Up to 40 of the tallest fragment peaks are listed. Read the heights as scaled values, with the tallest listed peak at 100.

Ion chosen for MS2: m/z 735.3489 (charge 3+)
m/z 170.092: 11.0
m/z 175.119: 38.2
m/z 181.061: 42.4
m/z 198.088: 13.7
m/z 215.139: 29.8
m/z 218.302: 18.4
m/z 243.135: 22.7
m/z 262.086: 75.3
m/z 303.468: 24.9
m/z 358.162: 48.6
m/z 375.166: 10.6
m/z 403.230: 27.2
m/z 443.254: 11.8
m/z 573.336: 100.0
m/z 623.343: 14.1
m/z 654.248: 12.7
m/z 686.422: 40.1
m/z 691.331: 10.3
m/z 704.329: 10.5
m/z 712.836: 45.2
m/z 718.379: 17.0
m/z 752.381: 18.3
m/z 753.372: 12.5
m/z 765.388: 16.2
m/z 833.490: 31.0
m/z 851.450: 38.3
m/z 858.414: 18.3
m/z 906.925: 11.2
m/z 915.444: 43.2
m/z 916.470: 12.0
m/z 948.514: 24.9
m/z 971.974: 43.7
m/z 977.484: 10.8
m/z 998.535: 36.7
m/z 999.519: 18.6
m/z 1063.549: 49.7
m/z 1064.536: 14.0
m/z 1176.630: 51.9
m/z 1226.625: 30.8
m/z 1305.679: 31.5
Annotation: y1 175.119; b2-CH4SO 198.088; int EL-CO 215.139; int EL 243.135; b2 262.086; int ELD 358.162; b3 375.166; y3 403.230; y5 573.336; y6 686.422; y13++ 765.388; y7 833.490; y15++ 858.414; y16-NH3++ 906.925; y16++ 915.444; y8 948.514; y17++ 971.974; y9 1063.549; y10 1176.630; y11 1305.679
Best match: NM[Oxidation]LNGESHELDDFLGILDR (99%)
Chemical formula: C93H146N26O34S
Precursor error: +1.5 ppm
Backbone bonds with an ion: 13 of 18

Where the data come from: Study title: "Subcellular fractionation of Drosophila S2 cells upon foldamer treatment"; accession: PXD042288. The origin of the sample is Drosophila melanogaster. The sample: material: cultured cells; medium: Schneider's Drosophila medium; time: 48 h. Digestion: trypsin. These are HCD spectra acquired on Q Exactive HF.